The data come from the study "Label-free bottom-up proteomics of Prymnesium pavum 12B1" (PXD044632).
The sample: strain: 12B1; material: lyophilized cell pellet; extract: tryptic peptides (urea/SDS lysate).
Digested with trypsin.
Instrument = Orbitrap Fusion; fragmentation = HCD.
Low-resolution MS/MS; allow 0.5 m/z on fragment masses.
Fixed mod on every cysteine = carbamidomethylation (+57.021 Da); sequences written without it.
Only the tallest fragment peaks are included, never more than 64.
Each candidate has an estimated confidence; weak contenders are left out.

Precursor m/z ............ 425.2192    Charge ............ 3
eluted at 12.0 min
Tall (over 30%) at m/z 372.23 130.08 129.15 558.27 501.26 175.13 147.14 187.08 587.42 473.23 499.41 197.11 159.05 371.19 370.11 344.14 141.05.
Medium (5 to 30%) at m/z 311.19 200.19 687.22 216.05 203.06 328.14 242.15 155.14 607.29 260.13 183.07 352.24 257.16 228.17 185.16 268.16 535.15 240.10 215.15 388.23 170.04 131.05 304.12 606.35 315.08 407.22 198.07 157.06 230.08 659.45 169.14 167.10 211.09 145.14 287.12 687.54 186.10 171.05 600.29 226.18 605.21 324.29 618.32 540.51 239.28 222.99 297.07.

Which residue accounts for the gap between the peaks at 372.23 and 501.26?
The gap equals 129.03 and corresponds to glutamate (E), which has a residue mass of 129.04.

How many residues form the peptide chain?
12 residues in total.

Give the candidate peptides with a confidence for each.
RASGEGEAQQLK
Est. probability: 99%

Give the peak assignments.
{"a1 or y1-H2O": 129.15, "y1": 147.14, "a2": 200.19, "b2-NH3": 211.09, "b2": 228.17, "y2": 260.13, "b7++": 344.14, "b4": 372.23, "y3": 388.23, "b5": 501.26, "b6": 558.27, "y5": 587.42}

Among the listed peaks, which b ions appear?
b2, b4, b5, b6 and b7.

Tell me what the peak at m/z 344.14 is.
m/z 344.14, ion b7++, the first 7 residues (RASGEGE), charge 2+.

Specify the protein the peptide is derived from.
DNA/RNA-binding protein Alba-like domain-containing protein (AB1Y20_002190, A0AB34J9Y3), residues 123 to 134.

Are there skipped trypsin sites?
The number of missed sites is 1: after R1.